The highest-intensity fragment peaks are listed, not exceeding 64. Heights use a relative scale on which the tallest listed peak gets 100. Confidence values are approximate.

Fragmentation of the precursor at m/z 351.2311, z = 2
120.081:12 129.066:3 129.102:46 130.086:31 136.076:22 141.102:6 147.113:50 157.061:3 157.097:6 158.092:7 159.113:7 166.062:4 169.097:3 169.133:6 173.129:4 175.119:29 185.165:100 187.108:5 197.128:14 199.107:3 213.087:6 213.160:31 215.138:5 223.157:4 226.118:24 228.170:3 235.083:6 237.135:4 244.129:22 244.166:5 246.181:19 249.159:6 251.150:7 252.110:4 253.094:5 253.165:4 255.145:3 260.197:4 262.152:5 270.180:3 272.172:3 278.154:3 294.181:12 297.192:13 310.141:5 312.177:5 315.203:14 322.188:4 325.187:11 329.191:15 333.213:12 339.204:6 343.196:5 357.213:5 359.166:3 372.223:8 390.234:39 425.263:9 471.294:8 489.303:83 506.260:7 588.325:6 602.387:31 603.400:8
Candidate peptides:
  VLVGSVK, probability 0.99
Chemical formula: C32H60N8O9; Precursor mass error: -1.0 ppm; Share of listed intensity explained: 64%; Bond coverage: 6 of 6; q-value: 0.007; Precursor neutral mass: 700.448 Da; Order taken from the database: none
Interpreted peaks: 129.10 [y1-H2O]; 130.09 [y1-NH3]; 147.11 [y1]; 157.10 [int VG]; 185.17 [a2]; 187.11 [y4-NH3++]; 213.16 [b2]; 226.12 [int VGS-H2O]; 228.17 [y2-H2O]; 244.13 [int VGS]; 246.18 [y2]; 270.18 [int LVG]; 315.20 [y3-H2O]; 333.21 [y3]; 343.20 [int VGSV]; 357.21 [int LVGS]; 372.22 [y4-H2O]; 390.23 [y4]; 471.29 [y5-H2O]; 489.30 [y5]; 602.39 [y6]

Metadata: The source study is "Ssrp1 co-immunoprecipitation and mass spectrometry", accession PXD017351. The biological material was derived from Mus musculus. Sample conditions: strain: E14 embryonic stem cells; material: cells; treatment: bait: 3HA-Ssrp1; extract: anti-HA immunoprecipitation. Proteins were digested with trypsin. Fragment spectra were generated by HCD and measured on Q Exactive.